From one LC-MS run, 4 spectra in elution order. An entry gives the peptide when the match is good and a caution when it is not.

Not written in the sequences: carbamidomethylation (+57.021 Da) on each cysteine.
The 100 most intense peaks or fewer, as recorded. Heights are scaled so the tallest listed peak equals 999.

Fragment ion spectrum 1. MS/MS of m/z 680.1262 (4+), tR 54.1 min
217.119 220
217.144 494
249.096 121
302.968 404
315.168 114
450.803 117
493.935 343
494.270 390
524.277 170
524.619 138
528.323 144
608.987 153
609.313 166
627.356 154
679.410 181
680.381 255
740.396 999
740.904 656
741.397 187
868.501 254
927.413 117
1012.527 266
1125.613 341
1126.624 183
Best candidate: SVSLVKDEPGLLPEGGSALPKDQRPK (confidence 0.60); or anything else (confidence 0.40)
Identified fragments: [(493.935, "y14+++"), (494.270, "y14+++ isotope"), (528.323, "y4"), (627.356, "y12++"), (740.396, "y14++"), (740.904, "y14++ isotope"), (868.501, "y7"), (1012.527, "b10"), (1125.613, "b11"), (1126.624, "b11 isotope")]

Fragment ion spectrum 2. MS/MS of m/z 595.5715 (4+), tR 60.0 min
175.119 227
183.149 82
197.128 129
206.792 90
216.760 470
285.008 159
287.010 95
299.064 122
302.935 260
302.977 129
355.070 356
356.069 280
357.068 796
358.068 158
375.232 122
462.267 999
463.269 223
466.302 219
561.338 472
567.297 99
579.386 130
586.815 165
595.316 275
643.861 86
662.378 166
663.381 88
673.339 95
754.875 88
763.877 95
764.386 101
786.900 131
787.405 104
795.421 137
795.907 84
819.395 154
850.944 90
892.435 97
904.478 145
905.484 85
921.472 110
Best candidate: QIKILEQENEHLNQTVSSLR (confidence 0.90)
Bonds covered: 9 of 19
Identified fragments: [(175.119, "y1"), (375.232, "y3"), (462.267, "y4"), (463.269, "y4 isotope"), (466.302, "b4-NH3"), (561.338, "y5"), (579.386, "b5-NH3"), (662.378, "y6"), (663.381, "y6 isotope"), (673.339, "b11-NH3++"), (754.875, "y13-H2O++"), (763.877, "y13++"), (786.900, "b13-NH3++"), (787.405, "b13-NH3++ isotope"), (795.421, "b13++"), (819.395, "y14-NH3++"), (850.944, "b14-NH3++"), (892.435, "y15++"), (904.478, "y8"), (905.484, "y8 isotope")]

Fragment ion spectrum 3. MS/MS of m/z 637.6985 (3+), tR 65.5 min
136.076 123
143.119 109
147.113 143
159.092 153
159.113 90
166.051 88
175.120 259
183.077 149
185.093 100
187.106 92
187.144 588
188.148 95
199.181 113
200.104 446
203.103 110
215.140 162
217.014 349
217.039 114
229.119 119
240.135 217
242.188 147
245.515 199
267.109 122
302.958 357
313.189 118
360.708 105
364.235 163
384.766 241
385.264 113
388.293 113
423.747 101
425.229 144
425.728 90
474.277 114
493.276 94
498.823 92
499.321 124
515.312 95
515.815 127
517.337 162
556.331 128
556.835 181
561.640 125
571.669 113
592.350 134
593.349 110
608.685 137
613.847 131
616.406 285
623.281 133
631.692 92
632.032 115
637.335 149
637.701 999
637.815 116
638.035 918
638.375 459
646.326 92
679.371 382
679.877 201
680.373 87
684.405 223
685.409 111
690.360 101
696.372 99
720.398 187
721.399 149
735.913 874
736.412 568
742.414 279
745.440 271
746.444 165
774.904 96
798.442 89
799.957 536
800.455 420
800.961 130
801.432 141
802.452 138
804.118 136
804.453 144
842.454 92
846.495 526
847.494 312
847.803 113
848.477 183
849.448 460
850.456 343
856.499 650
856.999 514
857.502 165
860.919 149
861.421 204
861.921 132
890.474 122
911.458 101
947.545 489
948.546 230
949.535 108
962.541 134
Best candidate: AQLKLMDDLDKVLRPR (confidence 0.99)
Bonds covered: 10 of 15
Identified fragments: [(175.120, "y1"), (183.077, "b2-NH3"), (200.104, "b2"), (313.189, "b3"), (384.766, "y6++"), (385.264, "y6++ isotope"), (498.823, "y8++"), (556.331, "y9++"), (613.847, "y10++"), (631.692, "parent-H2O+++"), (632.032, "parent-H2O+++ isotope"), (637.701, "parent+++"), (638.035, "parent+++ isotope"), (638.375, "parent+++ 2nd isotope"), (679.371, "y11++"), (679.877, "y11++ isotope"), (680.373, "y11++ 2nd isotope"), (735.913, "y12++"), (736.412, "y12++ isotope"), (742.414, "b13++"), (799.957, "y13++"), (800.455, "y13++ isotope"), (800.961, "y13++ 2nd isotope"), (856.499, "y14++"), (856.999, "y14++ isotope"), (857.502, "y14++ 2nd isotope")]

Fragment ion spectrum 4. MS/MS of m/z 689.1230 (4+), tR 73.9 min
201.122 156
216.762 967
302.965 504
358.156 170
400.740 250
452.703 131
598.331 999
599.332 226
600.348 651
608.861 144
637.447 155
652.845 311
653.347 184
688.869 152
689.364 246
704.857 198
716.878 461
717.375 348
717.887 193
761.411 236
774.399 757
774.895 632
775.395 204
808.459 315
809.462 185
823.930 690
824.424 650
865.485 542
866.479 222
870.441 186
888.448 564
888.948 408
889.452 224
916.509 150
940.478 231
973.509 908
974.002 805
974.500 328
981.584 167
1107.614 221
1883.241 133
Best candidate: RLAQEPLGLEVDQFLEDVRLQER (confidence 0.90)
Bonds covered: 9 of 22
Identified fragments: [(400.740, "y6++"), (598.331, "b5"), (599.332, "b5 isotope"), (652.845, "y10++"), (653.347, "y10++ isotope"), (716.878, "y11++"), (717.375, "y11++ isotope"), (774.399, "y12++"), (774.895, "y12++ isotope"), (775.395, "y12++ 2nd isotope"), (808.459, "b7"), (809.462, "b7 isotope"), (823.930, "y13++"), (865.485, "b8"), (888.448, "y14++"), (888.948, "y14++ isotope"), (889.452, "y14++ 2nd isotope"), (973.509, "y16++"), (974.002, "y16++ isotope"), (974.500, "y16++ 2nd isotope"), (1107.614, "b10")]

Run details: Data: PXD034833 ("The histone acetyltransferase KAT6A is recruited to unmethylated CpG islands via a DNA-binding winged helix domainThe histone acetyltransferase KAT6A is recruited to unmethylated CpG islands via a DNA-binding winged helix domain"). The sample under study is from Homo sapiens. Recorded for this sample: strain: HEK293; material: cells; extract: FLAG immunoprecipitation. Protease: trypsin. MS/MS on Q Exactive HF, fragmentation by HCD.